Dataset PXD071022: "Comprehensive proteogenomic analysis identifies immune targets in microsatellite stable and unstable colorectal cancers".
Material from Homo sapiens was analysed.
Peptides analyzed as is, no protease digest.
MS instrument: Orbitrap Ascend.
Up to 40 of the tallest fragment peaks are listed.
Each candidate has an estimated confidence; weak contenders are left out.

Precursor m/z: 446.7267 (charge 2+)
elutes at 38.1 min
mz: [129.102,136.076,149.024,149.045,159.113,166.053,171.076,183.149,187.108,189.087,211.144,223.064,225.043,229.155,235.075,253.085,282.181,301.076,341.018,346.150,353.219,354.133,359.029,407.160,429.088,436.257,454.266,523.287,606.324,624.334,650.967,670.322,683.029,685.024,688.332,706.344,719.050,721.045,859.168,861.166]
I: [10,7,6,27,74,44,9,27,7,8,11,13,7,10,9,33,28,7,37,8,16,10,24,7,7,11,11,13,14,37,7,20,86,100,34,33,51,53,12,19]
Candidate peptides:
* SVPLAATSM(ox), 99%
Mods: oxidation on M9; Error: +1.9 ppm; Bond coverage: 4 of 8; Precursor neutral mass: 891.439 Da; Order taken from the database: S1-V2, P3-A6
What each peak is: 166.05 = y1, 253.09 = y2, 354.13 = y3, 706.34 = y7, 187.11 = b2, 189.09 = y2-CH4SO, 235.08 = y2-H2O, 407.16 = y4-H2O, 688.33 = y7-H2O, 159.11 = a2, 282.18 = internal PLA, 353.22 = internal PLAA, 454.27 = internal PLAAT